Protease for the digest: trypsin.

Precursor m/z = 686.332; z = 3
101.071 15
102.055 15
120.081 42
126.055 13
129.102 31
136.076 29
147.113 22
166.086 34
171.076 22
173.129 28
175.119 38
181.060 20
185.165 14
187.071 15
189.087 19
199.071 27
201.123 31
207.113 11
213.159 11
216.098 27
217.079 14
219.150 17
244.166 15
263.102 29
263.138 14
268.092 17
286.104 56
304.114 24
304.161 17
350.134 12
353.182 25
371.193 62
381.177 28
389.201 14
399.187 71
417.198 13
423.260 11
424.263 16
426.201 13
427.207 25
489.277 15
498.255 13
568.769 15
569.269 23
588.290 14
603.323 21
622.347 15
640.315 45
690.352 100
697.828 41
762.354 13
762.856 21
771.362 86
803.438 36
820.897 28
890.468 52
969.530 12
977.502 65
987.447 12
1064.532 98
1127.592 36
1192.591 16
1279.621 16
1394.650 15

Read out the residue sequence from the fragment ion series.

The precursor sits at m/z 686.332 with charge 3+, so the neutral mass is 2055.974 Da.

Take water plus a proton (19.018) as the start and read the y series from the C-terminus:
y1 175.119: +156.101 = R
y2 304.161: +129.042 = E
y3 489.277: +185.116 = K(+57.02)
y4 603.323: +114.046 = N
y5 690.352: +87.029 = S
y6 803.438: +113.086 = L/I
y7 890.468: +87.030 = S
y8 977.502: +87.034 = S
y9 1064.532: +87.030 = S
y10 1192.591: +128.059 = Q
y11 1279.621: +87.030 = S
y12 1394.650: +115.029 = D
Step from the last y ion to MH+: 662.33 = residues not identified by this step

Reading the b ions from the N-terminus, with a proton (1.007) as the start:
b2 217.079: +216.072 = a gap that may be D + T, or E + S (this step gives no order)
b3 304.114: +87.035 = S
b4 417.198: +113.084 = L/I

From b 417.198, y 1394.650 and the neutral mass: 246.14 = a gap that may be F + V (this step gives no order)

Result: {216.072}SL{246.14}DSQSSSLSNK[Carbamidomethyl]ER, incomplete where a mass is shown. L is written for L/I.

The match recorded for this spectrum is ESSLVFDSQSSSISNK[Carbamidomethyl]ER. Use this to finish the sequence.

216.072 Da is ES, whose residues add up to 216.075.
246.14 Da is VF, whose residues add up to 246.137.
The whole peptide comes to 2055.971 Da, against 2055.974 measured.

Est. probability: 90%
Peak assignments: 101.071 = Q immonium, 102.055 = a1, 120.081 = F immonium, 173.129 = int. SL-28, 175.119 = y1, 185.165 = int. LV-28, 189.087 = a2, 199.071 = b2-18, 201.123 = int. SL, 213.159 = int. LV, 216.098 = int. SQ, 217.079 = b2, 263.102 = int. FD, 286.104 = b3-18, 304.114 = b3, 304.161 = y2, 350.134 = int. FDS, 389.201 = a4, 399.187 = b4-18, 417.198 = b4, 489.277 = y3, 498.255 = b5-18, 588.290 = y10-17(2+), 603.323 = y4, 640.315 = y11(2+), 690.352 = y5, 697.828 = y12(2+), 762.354 = y13-18(2+), 762.856 = y13-17(2+), 771.362 = y13(2+), 803.438 = y6, 820.897 = y14(2+), 890.468 = y7, 977.502 = y8, 1064.532 = y9, 1192.591 = y10, 1279.621 = y11, 1394.650 = y12